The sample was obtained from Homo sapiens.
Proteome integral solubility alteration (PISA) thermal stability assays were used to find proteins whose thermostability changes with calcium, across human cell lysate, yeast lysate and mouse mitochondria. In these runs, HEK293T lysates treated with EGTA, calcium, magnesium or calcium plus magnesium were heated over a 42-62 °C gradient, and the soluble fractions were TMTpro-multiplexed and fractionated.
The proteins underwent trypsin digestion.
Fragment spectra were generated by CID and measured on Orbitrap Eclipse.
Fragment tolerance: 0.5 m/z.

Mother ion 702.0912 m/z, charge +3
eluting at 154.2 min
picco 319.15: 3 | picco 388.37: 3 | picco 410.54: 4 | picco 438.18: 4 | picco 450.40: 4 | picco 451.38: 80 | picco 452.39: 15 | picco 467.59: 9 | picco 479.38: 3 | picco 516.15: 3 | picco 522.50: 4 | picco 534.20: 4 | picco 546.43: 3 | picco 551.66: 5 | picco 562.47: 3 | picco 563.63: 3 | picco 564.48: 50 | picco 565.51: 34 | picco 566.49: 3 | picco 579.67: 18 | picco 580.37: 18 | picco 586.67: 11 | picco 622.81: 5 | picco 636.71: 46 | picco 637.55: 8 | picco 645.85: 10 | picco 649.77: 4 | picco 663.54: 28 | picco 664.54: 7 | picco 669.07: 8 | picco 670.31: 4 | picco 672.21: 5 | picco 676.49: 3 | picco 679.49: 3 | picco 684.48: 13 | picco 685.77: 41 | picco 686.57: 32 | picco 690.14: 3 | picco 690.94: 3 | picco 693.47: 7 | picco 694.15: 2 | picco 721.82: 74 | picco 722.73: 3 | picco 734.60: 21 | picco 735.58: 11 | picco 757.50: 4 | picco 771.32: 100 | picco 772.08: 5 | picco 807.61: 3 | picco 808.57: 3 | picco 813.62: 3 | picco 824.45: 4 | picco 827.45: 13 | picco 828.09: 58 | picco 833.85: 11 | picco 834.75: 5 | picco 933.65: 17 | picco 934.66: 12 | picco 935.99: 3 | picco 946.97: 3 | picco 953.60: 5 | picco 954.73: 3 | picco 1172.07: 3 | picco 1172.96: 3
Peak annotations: {"451.38": "y1", "452.39": "y1 isotope", "467.59": "b5²⁺", "546.43": "y2-H2O", "564.48": "y2", "579.67": "b8²⁺", "586.67": "y9²⁺", "636.71": "b9²⁺", "663.54": "y3", "664.54": "y3 isotope", "685.77": "b10²⁺", "721.82": "b11²⁺", "734.60": "y4", "735.58": "y4 isotope", "771.32": "b12²⁺", "827.45": "b13²⁺", "933.65": "b5", "934.66": "b5 isotope"}
Possible identities: {"(tmtpro)-AHC(cam)FLPAGIVAVLK(tmtpro)": "99%"}
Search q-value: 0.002
Source protein: Protein ecdysoneless homolog (ECD, O95905)
Organism: Homo sapiens
Residues the ladder does not order: A1-L5, P6-G8